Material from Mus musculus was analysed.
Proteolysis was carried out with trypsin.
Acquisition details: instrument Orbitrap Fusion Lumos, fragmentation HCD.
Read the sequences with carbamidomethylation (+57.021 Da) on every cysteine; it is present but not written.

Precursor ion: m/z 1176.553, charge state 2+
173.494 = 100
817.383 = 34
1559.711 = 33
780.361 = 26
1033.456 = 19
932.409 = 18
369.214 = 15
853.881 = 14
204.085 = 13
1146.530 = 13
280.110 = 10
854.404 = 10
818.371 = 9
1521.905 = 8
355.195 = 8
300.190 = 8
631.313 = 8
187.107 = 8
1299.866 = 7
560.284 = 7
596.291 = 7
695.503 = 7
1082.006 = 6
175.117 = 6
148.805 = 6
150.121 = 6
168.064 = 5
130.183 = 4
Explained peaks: 175.117 is y1 | 560.284 is y4 | 631.313 is y5 | 817.383 is y7 | 932.409 is y8 | 1033.456 is y9 | 1146.530 is y10 | 1559.711 is y14 | 780.361 is y14++ | 853.881 is y15++ | 187.107 is b2 | 300.190 is b3 | 369.214 is b4-H2O
Top hit: SVLSVCFPGCVLTN(deam)GEAEQQR
Conf.: 0.98
Alternative assignments: none found
PTMs: deamidation on N14
Elemental formula: C98H158N28O35S2
Monoisotopic mass: 2351.0886 Da
Bonds covered: 11 of 20
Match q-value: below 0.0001
Protein match: Guanine nucleotide-binding protein subunit alpha-13 (Gna13, P27601)
Position in protein: 9-29
Residues whose order the peaks leave open: S1-V2, S4-C6, P8-V11, G15-E16, E18-Q20